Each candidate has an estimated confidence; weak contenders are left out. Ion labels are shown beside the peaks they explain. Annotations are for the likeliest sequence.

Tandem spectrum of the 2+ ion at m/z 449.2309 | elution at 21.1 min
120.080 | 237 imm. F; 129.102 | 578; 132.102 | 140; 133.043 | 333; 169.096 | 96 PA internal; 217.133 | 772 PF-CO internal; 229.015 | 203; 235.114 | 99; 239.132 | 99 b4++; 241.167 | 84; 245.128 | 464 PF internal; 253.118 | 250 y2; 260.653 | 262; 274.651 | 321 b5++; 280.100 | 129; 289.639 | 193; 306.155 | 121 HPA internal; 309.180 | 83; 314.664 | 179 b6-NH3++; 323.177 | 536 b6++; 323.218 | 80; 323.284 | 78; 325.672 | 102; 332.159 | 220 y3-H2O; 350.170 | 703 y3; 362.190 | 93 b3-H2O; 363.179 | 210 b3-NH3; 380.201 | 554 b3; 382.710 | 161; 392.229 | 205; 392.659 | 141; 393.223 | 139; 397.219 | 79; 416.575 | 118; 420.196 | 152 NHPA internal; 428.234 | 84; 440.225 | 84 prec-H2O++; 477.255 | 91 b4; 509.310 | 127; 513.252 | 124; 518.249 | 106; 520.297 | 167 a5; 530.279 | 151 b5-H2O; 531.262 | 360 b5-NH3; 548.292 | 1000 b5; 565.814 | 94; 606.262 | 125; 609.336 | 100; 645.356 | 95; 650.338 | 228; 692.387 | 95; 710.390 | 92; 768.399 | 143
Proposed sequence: KNHPAPFS
How sure: confident
Competing matches: none found
Modified residues: none
Molecular formula: C41H60N12O11
Monoisotopic mass: 896.4505 Da
Cleavages seen: 4 of 7
From protein: Heat shock 70 kDa protein 4L (HSPA4L, O95757)
Location: 422-429

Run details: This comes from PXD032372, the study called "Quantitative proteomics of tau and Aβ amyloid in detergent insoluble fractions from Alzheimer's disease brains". Sample origin: Homo sapiens. Peptides were produced with Lys-N as the protease. Run on Orbitrap Eclipse, fragmented with HCD.